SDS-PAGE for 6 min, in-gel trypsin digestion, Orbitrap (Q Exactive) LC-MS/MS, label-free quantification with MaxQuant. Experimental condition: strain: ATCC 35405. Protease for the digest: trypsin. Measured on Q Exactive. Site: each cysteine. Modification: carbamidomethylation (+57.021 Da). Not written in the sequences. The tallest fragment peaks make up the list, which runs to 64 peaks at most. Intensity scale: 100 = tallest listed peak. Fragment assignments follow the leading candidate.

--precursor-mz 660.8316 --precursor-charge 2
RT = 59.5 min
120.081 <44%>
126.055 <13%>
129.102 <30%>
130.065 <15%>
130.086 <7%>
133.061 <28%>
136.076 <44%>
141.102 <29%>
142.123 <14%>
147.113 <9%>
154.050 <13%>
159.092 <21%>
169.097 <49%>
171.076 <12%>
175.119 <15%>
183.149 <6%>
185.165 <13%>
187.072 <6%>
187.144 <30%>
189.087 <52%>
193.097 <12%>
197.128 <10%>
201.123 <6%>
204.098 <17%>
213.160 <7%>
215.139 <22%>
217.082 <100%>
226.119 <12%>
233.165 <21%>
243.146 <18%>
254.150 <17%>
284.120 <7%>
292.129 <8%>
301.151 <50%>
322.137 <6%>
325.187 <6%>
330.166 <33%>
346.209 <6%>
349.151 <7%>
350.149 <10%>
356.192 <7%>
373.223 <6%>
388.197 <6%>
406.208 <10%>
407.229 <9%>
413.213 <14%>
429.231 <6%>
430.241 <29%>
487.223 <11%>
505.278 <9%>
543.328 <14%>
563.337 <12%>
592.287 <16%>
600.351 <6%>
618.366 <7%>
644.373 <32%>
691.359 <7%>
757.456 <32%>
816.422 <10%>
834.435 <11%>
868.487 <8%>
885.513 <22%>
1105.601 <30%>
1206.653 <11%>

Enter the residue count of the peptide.
11 residues long.

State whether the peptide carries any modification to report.
No modifications to list.

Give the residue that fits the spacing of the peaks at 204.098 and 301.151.
Observed 97.053, residue mass 97.053, matched to proline (P).

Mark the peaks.
m/z 133.061: y1
m/z 204.098: y2
m/z 301.151: y3
m/z 217.082: b2
m/z 330.166: b3
m/z 429.231: b4
m/z 834.435: b7
m/z 187.072: y2-NH3
m/z 284.120: y3-NH3
m/z 816.422: b7-H2O
m/z 189.087: a2
m/z 406.208: internal NKY
m/z 505.278: internal VNKY
m/z 592.287: internal NKYW
m/z 136.076: imm(Y)
m/z 159.092: imm(W)

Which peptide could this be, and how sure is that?
SELVNKYWPAN 0.99
Further peaks fit a co-eluting peptide: ITGYQLTIGPTR (2+, m/z 660.37): y1 175.119, b2 215.139, y4 430.241, y5 543.328, y6 644.373, y7 757.456, y8 885.513, y10 1105.601, y11 1206.653